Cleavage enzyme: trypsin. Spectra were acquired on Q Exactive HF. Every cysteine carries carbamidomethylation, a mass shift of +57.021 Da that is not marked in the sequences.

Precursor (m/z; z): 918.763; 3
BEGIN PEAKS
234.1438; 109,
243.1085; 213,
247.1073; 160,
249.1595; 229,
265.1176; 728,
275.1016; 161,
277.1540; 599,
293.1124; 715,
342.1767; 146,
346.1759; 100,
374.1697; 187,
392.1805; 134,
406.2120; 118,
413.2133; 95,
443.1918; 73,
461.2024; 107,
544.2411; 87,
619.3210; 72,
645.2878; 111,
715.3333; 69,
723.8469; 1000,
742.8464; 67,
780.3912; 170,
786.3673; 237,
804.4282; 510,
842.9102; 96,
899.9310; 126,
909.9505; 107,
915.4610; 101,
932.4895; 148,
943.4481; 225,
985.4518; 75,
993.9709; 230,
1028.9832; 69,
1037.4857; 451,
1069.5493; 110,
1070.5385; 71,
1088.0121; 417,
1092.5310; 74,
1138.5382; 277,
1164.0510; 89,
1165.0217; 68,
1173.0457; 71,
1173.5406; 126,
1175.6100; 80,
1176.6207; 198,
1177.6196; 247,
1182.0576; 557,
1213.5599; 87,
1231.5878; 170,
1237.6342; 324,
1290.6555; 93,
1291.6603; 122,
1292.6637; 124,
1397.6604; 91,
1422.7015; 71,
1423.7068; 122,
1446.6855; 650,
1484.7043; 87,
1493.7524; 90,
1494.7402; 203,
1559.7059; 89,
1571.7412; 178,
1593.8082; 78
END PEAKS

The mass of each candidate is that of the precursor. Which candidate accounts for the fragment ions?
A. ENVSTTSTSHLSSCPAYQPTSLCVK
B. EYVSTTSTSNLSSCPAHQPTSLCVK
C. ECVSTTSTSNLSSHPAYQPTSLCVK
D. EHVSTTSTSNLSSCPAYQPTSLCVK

Result: B, EYVSTTSTSNLSSCPAHQPTSLCVK. Ion types: b and y; matched: 3 for A, 22 for B, 3 for C and 3 for D.

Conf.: confident
Annotated peaks: 265.1176 a2 | 293.1124 b2 | 1182.0576 y22++ | 804.4282 y7 | 1037.4857 y19++ | 1088.0121 y20++ | 1237.6342 y11 | 1138.5382 y21++ | 786.3673 y14++ | 993.9709 y18++ | 943.4481 y17++ | 374.1697 b3-H2O | 1571.7412 y14 | 1231.5878 y23++ | 275.1016 b2-H2O | 932.4895 y8 | 392.1805 b3 | 1173.5406 y22-NH3++ | 899.9310 y16++ | 406.2120 y3 | 1069.5493 y9 | 461.2024 b4-H2O | 915.4610 y8-NH3 | 842.9102 y15++ | 1397.6604 y12 | 1484.7043 y13 | 985.4518 y18-NH3++ | 619.3210 y11++ | 1173.0457 y22-H2O++ | 1028.9832 y19-NH3++ | 742.8464 y13++